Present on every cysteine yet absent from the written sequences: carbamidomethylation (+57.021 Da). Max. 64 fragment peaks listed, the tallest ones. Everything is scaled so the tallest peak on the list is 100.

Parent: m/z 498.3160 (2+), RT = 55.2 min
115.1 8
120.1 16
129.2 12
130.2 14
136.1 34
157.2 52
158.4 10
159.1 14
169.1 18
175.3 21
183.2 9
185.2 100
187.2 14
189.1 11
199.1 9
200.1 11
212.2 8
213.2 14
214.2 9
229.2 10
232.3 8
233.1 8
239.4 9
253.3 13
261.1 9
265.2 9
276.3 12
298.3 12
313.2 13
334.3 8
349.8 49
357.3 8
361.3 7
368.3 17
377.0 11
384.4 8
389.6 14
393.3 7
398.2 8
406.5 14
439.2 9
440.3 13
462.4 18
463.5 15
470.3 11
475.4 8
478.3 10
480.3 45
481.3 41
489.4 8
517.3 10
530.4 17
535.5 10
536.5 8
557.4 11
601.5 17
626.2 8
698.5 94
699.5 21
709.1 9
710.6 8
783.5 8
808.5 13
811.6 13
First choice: ALLPAAQIAK
Confidence: very high, 98%
PTMs: none
Formula: C46H82N12O12
Calculated mass: 994.6175 Da
Matched intensity: 40%
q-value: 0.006
Assigned peaks:
m/z 530.4: y5
m/z 601.5: y6
m/z 698.5: y7
m/z 349.8: y7++
m/z 811.6: y8
m/z 406.5: y8++
m/z 185.2: b2
m/z 298.3: b3
m/z 129.2: y1-H2O
m/z 130.2: y1-NH3
m/z 157.2: a2
m/z 489.4: prec-H2O++
m/z 699.5: y7 isotope

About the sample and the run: Enzyme: trypsin. Fragment ions were generated by HCD. Fragment m/z values are accurate only to about 0.5.